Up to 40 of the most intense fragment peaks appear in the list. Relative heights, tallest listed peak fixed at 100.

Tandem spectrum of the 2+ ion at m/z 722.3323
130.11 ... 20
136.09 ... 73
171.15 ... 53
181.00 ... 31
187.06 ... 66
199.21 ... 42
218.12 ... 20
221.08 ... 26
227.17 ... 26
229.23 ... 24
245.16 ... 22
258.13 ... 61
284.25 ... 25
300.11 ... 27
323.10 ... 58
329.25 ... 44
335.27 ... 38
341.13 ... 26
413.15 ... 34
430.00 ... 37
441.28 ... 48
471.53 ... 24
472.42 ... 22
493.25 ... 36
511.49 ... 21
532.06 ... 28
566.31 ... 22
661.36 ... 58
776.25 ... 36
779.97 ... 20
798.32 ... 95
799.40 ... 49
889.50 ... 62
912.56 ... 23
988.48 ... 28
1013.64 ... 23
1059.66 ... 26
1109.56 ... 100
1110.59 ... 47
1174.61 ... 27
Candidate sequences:
1) YGNPTISMFEER - 0.90
Explained intensity: 23% | Taxon: Mycolicibacterium smegmatis | Residues the ladder does not order: Y1-G2, P4-I6, S7-R12
What each peak is:
- 798.32: y6
- 1109.56: y9
- 221.08: b2
- 335.27: b3
- 799.40: y6 13C
- 1110.59: y9 13C

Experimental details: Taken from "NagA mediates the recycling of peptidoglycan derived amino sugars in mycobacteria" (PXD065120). The sample derives from Mycolicibacterium smegmatis. Sample conditions: material: whole cells; medium: Middlebrook 7H9; time: mid-exponential phase (OD600 0.8); genotype: wild type. Digestion was done with trypsin. Mass spectrometer: Orbitrap Fusion. Expect fragment mass errors of up to 0.5 m/z.